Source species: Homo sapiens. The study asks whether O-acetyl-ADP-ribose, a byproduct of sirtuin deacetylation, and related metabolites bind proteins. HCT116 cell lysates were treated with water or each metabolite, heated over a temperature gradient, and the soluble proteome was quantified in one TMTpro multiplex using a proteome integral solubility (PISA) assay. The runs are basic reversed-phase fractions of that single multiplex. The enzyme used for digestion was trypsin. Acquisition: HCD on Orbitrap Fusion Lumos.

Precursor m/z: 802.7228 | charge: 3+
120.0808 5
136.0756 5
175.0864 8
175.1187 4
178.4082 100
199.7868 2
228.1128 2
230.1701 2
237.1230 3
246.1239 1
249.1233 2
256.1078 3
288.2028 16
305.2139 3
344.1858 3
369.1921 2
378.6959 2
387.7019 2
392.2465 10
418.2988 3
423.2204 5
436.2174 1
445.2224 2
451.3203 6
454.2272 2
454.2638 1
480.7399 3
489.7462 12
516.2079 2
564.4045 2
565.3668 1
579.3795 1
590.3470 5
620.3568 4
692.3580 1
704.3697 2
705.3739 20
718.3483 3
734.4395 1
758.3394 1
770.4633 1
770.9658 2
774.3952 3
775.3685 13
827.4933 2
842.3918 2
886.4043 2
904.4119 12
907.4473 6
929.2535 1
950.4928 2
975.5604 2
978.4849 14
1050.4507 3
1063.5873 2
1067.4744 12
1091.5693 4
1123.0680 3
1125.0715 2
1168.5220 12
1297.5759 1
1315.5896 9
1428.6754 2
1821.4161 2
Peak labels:
175.12 → y(1) +R
288.20 → y(2) +I
718.35 → y(6)
775.37 → y(7) +G
904.41 → y(8) +E
1067.47 → y(9) +Y
1168.52 → y(10) +T
1315.59 → y(11) +F
1428.68 → y(12) +L
392.25 → b(1) +[TMTpro]-S
590.35 → b(3) +PT
705.37 → b(4) +D
907.45 → b(5) +W[Oxidation]
978.48 → b(6) +A
1091.57 → b(7) +L
758.34 → y(7)-17
886.40 → y(8)-18
1050.45 → y(9)-17
1297.58 → y(11)-18
842.39 → y(14)-18^2
950.49 → a(6)
249.12 → internal-FT
516.21 → internal-PTDW[Oxidation]
120.08 → F immonium
136.08 → Y immonium
305.21 → tag ion
Proposed peptide: [TMTpro]-SPTDW[Oxidation]ALFTYEGNSNDIR
Probability correct: 0.90
Modifications: a TMTpro tag on the N-terminus and oxidation on W5
Chemical formula: C100[13C]7H157N25[15N]2O36
Precursor error: +0.2 ppm
Backbone bonds with an ion: 13 of 17
Organism: Homo sapiens
Observed mass: 2405.147 Da
Order taken from the database: P2-T3, N13-D16